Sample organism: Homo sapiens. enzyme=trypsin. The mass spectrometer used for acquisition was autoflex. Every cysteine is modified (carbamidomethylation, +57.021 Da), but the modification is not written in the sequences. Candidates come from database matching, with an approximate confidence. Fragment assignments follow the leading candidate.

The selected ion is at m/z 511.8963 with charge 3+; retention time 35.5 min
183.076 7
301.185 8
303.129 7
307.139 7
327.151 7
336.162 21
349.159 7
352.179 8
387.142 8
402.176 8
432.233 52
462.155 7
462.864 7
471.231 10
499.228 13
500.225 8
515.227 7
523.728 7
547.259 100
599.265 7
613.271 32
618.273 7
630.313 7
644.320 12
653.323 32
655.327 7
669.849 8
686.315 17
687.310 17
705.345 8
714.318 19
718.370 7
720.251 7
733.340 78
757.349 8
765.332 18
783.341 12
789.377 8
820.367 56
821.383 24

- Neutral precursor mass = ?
  First m/z − 1.00728, then × 3: 1532.667 Da.

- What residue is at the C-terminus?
  Arginine, i.e. R.

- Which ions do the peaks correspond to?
  y3: 432.23
y4: 547.26
y5: 733.34
y6: 820.37
b3: 336.16
b4: 499.23
b5: 613.27
b5++: 307.14
b6: 714.32
y6-NH3++: 402.18
b7-H2O: 783.34
a4: 471.23
internal-NTS: 303.13

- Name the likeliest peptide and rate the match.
  PTHYNTSWDWAR [secure, 99%]

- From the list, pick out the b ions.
  b3, b4, b5 and b6.

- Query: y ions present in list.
  y3, y4, y5 and y6.